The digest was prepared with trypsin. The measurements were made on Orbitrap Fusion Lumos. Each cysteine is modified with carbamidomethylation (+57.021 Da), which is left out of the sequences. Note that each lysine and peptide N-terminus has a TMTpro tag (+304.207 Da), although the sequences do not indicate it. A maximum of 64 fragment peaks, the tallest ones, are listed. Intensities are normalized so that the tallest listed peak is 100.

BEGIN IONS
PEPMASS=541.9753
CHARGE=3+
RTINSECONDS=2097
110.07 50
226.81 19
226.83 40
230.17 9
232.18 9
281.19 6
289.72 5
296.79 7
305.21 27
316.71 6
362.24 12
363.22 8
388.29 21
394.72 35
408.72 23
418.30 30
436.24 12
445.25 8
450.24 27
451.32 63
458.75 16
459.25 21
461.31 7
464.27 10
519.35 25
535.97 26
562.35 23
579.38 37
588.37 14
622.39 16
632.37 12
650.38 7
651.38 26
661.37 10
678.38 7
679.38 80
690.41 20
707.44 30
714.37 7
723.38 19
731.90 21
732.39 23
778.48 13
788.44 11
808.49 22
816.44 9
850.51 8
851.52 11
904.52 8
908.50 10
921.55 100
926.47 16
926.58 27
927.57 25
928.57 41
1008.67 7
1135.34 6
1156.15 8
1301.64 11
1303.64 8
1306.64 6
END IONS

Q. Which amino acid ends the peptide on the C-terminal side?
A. It is lysine (K).

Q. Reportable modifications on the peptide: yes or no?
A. None to report.

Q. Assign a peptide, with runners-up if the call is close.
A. ITCHTQQK, 99%

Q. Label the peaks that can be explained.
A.
451.32  y1 +K
579.38  y2 +Q
707.44  y3 +Q
808.49  y4 +T
418.30  b1 +I
519.35  b2 +T
679.38  b3 +C
816.44  b4 +H
408.72  b4(2+)
459.25  b5(2+) +T
562.35  y2-NH3
690.41  y3-NH3
464.27  y5-H2O(2+)
661.37  b3-H2O
450.24  b5-H2O(2+)
651.38  a3
788.44  a4
535.97  prec-H2O(3+)
110.07  imm(H)
305.21  cleaved tag

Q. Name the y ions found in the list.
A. y1, y2, y3 and y4.

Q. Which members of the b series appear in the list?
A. b1, b2, b3, b4 and b5.